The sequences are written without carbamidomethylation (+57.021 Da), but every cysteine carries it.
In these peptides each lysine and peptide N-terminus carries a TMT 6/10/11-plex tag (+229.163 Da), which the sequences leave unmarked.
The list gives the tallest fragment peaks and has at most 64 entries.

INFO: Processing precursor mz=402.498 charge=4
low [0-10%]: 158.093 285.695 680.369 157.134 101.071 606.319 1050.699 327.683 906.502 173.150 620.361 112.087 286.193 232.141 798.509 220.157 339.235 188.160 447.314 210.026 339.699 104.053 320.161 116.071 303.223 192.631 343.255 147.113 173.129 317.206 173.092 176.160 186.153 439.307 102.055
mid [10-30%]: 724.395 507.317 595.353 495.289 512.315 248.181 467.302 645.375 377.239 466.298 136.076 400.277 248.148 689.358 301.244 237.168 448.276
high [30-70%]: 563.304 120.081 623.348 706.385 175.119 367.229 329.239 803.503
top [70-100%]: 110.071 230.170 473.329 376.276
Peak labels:
y1 +K 376.28
y2 +P 473.33
y2++ 237.17
y3++ +P 285.70
b1 +H 367.23
b2 +Q 495.29
b2++ 248.15
b3 +Q 623.35
b4 +T 724.40
b3-NH3 606.32
b4-H2O 706.39
b6-H2O 906.50
a1 339.24
a3 595.35
immonium Q 101.07
immonium H 110.07
intact tag 230.17
Proposed sequence: HQQTVTIPPK 99%
Modifications: only the fixed ones; Formula: C67[13C]8H125N17[15N]2O19; Monoisotopic mass: 1605.9608 Da; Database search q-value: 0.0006; Source protein: Complement C3 (C3, P01024); Location: 882-891; Residues whose order the peaks leave open: V5-I7

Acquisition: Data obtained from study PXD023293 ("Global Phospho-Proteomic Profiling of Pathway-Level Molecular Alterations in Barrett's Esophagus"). The sample is from Homo sapiens. Experimental condition: material: esophageal biopsy; multiplexed: Barrett's esophagus, paired adjacent normal and non-Barrett's control biopsies. The peptides come from proteins digested with trypsin. Acquisition was done on Q Exactive HF-X. Processing: isotope clusters collapsed and converted to charge 1; other peaks left as measured.